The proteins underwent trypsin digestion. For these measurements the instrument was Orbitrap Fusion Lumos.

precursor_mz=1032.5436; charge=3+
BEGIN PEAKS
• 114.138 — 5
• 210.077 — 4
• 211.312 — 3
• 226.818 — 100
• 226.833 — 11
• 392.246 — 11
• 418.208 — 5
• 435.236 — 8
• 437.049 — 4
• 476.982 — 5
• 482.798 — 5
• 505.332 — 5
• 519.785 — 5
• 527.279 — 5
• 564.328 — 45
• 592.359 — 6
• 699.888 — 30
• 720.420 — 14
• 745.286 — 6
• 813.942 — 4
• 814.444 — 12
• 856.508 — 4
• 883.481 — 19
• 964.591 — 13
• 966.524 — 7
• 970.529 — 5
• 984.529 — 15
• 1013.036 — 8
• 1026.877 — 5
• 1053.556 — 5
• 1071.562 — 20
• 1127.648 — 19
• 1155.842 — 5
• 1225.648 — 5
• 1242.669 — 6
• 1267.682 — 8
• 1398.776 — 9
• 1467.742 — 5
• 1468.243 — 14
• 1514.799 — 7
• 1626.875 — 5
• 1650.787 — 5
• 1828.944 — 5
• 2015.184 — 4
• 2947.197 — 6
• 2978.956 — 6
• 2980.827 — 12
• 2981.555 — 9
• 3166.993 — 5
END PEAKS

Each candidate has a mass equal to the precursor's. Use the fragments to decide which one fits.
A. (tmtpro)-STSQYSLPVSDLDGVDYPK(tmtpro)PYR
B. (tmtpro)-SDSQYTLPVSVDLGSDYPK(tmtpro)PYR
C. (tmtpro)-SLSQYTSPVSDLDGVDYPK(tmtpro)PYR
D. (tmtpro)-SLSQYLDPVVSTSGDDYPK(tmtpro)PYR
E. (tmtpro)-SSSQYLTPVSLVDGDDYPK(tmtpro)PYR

C

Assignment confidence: 99%
Fragment annotation:
b1	392.246
y3-NH3	418.208
y3	435.236
y5^2+	482.798
b2	505.332
y6^2+	564.328
b3	592.359
y9^2+	699.888
b4	720.420
y11^2+	813.942
b5	883.481
y5	964.591
b6-H2O	966.524
b6	984.529
y15^2+	1013.036
precursor-NH3^3+	1026.877
b7-H2O	1053.556
b7	1071.562
y6	1127.648
y7-NH3	1225.648
y7	1242.669
b9	1267.682
y9	1398.776
y11	1626.875
y13	1828.944